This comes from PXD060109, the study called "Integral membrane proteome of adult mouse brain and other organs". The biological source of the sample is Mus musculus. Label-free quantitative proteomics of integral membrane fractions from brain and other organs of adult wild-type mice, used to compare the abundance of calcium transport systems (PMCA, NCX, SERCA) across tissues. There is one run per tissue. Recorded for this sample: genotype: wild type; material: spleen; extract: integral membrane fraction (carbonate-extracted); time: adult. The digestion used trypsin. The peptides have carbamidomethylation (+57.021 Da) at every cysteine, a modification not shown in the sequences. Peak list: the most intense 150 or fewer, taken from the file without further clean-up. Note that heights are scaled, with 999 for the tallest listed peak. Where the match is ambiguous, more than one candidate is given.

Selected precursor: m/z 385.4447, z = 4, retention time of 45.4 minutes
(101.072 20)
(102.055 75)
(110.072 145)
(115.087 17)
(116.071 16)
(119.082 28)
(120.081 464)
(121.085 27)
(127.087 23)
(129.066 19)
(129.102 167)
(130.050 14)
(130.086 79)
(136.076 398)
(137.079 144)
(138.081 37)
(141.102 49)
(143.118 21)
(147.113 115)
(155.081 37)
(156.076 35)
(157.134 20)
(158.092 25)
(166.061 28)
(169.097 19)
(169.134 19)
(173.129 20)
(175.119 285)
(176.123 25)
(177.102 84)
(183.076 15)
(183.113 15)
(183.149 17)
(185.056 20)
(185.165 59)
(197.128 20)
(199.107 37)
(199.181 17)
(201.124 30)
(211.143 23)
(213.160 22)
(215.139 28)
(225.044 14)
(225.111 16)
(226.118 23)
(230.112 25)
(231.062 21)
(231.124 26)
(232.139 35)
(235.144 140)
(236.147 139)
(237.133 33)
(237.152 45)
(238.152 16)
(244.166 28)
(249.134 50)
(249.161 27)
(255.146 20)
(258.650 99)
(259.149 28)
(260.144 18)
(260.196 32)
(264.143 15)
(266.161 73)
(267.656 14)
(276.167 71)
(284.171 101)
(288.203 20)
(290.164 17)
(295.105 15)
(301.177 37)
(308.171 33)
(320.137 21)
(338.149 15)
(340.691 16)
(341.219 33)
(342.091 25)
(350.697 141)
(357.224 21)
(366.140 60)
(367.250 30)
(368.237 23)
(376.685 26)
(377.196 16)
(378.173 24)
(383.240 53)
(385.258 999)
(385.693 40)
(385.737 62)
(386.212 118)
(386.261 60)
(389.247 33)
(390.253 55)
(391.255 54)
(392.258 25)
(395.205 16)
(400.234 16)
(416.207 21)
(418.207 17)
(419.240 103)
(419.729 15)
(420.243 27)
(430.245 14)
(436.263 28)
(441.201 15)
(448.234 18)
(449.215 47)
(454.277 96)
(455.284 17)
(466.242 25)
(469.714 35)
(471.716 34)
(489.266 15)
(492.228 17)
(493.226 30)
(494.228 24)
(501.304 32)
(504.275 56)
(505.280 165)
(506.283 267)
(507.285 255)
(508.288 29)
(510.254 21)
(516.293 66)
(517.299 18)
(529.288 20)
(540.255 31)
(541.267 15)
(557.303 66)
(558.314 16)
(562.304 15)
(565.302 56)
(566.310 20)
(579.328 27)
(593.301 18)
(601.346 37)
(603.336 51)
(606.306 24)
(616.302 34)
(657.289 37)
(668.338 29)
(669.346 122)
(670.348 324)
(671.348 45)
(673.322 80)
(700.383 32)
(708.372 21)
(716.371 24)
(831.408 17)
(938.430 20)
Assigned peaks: imm E = 102.055, imm H = 110.072, imm F = 120.081, imm F iso1 = 121.085, y1-H2O = 129.102, y1-NH3 = 130.086, y1 = 147.113, y5+++ = 201.124, b4-NH3++ = 225.111, b2-NH3 = 249.134, b2 = 266.161, y2 = 284.171, b5++ = 290.164, y5++ = 301.177, AVH internal = 308.171, HEA-H2O internal = 320.137, HEA internal = 338.149, b3-H2O = 377.196, b3-NH3 = 378.173, y3 = 383.240, b3 = 395.205, y7++ = 416.207, b4-H2O = 448.234, b4-NH3 = 449.215, y4 = 454.277, y4 iso1 = 455.284, b4 = 466.242, b8++ = 469.714, y8-H2O++ = 471.716, b5-NH3 = 562.304, b5 = 579.328, y5 = 601.346, b6 = 708.372, y6 = 716.371, y7 = 831.408, b8 = 938.430
Putative peptide: KHEALEN(+0.98)DFAVHK - 0.98
Mods: deamidation on N7; Molecular formula: C68H103N19O22; Theoretical neutral mass: 1537.7525 Da; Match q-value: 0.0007; Protein match: Spectrin alpha chain, erythrocytic 1 (Spta1, P08032); Residues: 1858-1870; Order not fixed by the main ion series: K1-H2